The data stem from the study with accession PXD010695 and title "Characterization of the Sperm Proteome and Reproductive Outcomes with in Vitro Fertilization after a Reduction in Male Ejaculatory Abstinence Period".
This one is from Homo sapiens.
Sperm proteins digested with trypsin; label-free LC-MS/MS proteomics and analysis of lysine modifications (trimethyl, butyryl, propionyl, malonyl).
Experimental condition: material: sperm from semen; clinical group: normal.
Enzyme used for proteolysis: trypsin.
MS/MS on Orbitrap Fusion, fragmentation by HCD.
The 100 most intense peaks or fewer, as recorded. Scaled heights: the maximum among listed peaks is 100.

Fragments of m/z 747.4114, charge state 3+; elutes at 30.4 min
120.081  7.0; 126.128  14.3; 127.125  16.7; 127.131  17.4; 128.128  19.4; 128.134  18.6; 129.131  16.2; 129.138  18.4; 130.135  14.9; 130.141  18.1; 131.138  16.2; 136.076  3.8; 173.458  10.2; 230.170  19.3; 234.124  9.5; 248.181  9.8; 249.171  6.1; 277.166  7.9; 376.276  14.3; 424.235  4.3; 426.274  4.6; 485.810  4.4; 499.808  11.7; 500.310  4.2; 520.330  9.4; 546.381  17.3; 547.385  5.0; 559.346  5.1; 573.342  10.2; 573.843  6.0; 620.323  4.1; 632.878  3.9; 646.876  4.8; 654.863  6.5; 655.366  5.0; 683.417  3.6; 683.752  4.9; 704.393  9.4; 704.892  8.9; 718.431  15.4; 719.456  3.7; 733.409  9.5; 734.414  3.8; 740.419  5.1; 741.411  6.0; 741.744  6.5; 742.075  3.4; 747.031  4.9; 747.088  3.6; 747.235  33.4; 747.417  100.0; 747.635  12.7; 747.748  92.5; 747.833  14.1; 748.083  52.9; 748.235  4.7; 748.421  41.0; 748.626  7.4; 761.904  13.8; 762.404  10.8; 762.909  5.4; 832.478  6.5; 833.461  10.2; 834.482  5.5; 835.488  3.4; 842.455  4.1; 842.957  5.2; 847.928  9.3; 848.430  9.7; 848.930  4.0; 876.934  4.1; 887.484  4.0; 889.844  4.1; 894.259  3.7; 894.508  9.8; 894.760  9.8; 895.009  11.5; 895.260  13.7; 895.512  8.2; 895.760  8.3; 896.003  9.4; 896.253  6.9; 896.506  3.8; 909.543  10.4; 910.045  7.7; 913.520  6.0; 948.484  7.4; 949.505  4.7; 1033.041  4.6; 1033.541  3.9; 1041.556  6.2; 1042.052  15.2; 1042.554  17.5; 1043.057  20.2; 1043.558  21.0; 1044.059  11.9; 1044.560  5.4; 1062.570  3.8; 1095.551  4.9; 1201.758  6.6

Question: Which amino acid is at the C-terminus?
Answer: That is lysine (K).

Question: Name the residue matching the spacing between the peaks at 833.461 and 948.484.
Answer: Between the peaks lies a gap of 115.023, matching aspartate (D), for which the residue mass is 115.027.

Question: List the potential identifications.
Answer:
#1 (tmt)-TK(tmt)YFFFDDGN(deam)GLK(tmt) [99%]

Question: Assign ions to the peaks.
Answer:
| m/z | ion |
|---|---|
| 376.28 | y1 |
| 546.38 | y3 |
| 718.43 | y5 |
| 833.46 | y6 |
| 948.48 | y7 |
| 1095.55 | y8 |
| 426.27 | b3^2 |
| 499.81 | b4^2 |
| 573.34 | b5^2 |
| 646.88 | b6^2 |
| 704.39 | b7^2 |
| 761.90 | b8^2 |
| 847.93 | b10^2 |
| 741.41 | p-H2O^3 |
| 747.42 | p^3 |
| 120.08 | F immonium |
| 136.08 | Y immonium |
| 230.17 | cleaved tag |
| 126.13 | tag reporter |
| 127.13 | tag reporter |
| 127.13 | tag reporter |
| 128.13 | tag reporter |
| 128.13 | tag reporter |
| 129.13 | tag reporter |
| 129.14 | tag reporter |
| 130.14 | tag reporter |
| 130.14 | tag reporter |
| 131.14 | tag reporter |
| 500.31 | b4^2+i |
| 547.39 | y3+i |
| 573.84 | b5^2+i |
| 704.89 | b7^2+i |
| 741.74 | p-H2O^3+i |
| 742.08 | p-H2O^3+2i |
| 747.75 | p^3+i |
| 748.08 | p^3+2i |
| 748.42 | p^3+3i |
| 762.40 | b8^2+i |
| 762.91 | b8^2+2i |
| 848.43 | b10^2+i |
| 848.93 | b10^2+2i |

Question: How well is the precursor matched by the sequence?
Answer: The error is -0.4 ppm relative to the theoretical m/z of 747.4117.

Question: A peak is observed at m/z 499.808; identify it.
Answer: Assignment for m/z 499.808: b4^2, i.e. the first 4 residues (TKYF), charge 2+.